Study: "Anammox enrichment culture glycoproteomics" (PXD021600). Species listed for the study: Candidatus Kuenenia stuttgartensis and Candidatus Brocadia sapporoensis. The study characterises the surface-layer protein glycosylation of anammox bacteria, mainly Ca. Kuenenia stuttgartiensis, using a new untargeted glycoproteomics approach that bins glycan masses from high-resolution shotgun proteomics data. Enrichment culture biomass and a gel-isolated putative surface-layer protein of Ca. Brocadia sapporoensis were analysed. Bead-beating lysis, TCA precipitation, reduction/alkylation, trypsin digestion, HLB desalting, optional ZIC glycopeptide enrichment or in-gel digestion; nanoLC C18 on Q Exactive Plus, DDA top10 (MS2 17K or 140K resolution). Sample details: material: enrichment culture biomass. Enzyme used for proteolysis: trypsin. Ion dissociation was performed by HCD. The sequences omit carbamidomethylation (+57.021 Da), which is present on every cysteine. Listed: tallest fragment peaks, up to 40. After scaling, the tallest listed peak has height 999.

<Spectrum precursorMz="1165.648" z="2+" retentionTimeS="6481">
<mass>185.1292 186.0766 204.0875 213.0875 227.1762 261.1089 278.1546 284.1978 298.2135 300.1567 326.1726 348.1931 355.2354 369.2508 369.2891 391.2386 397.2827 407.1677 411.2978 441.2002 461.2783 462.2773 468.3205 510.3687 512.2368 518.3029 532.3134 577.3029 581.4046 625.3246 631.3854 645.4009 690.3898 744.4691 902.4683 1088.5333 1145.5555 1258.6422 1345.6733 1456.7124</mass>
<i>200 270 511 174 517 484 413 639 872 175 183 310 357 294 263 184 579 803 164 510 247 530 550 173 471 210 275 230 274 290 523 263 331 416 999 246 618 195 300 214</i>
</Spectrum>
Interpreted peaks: y2 +MK = 278.1546 | y3 +I = 391.2386 | y4 +A = 462.2773 | y5 +D = 577.3029 | y6 +L = 690.3898 | y8 +PD = 902.4683 | y10 +GE = 1088.5333 | y11 +G = 1145.5555 | y12 +L = 1258.6422 | y13 +S = 1345.6733 | b2 +IL = 227.1762 | b3 +A = 298.2135 | b4 +V = 397.2827 | b5 +L = 510.3687 | b6 +A = 581.4046 | b7 +Y = 744.4691 | y14-NH3 = 1456.7124 | a4 = 369.2891 | internal LA = 185.1292 | internal PD = 213.0875 | internal LAV = 284.1978 | internal LDA = 300.1567 | internal PDL = 326.1726 | internal LAY = 348.1931 | internal AVLA = 355.2354 | internal PDLD = 441.2002 | internal LAYL = 461.2783 | internal PDLDA = 512.2368 | internal PDLDAI = 625.3246
Proposed peptide: ILAVLAYLQSLGGEPDLDAIMK 99%
Modified residues: none
Calculated mass: 2329.2603 Da
Protein: Hypothetical (Diheme) protein (KsCSTR_07890, Q1PZE6)
Species: Kuenenia stuttgartiensis
Order taken from the database: L8-Q9, G13-E14, P15-D16, M21-K22